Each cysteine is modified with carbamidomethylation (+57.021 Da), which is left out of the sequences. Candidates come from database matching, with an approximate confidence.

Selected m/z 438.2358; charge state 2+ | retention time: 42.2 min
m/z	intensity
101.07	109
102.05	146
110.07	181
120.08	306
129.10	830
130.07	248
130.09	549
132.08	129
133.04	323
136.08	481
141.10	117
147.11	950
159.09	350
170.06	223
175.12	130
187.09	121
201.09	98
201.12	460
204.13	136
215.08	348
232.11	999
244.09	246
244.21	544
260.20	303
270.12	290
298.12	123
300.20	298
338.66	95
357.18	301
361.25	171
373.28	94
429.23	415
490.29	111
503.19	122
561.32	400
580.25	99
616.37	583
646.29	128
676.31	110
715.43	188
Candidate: CVNELLK
Assignment confidence: almost certain
Mods: only the fixed ones; Monoisotopic mass: 874.4582 Da; Explained intensity: 49%; Cleavages seen: 5 of 6; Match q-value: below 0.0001; Source protein: VPS9 domain-containing protein (EHI_163600, C4M3U1); Position in protein: 47-53; Species: Entamoeba histolytica; Observed mass: 874.457 Da; Order taken from the database: N3-E4
Peaks accounted for: 147.11 = y1, 260.20 = y2, 373.28 = y3, 616.37 = y5, 715.43 = y6, 503.19 = b4, 129.10 = y1-H2O, 130.09 = y1-NH3, 133.04 = a1, 232.11 = a2, 429.23 = p-H2O²⁺, 357.18 = int(NEL), 102.05 = immonium E

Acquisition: The sample material stems from Entamoeba histolytica HM-1:IMSS. Recorded for this sample: strain: HM-1:IMSS; material: trophozoites; genotype: empty vector (pEhEx-HA mock); treatment: DSP crosslinking; medium: BIS medium; extract: anti-HA co-immunoprecipitation eluate. The protease used was trypsin. The data come from Orbitrap Fusion Lumos.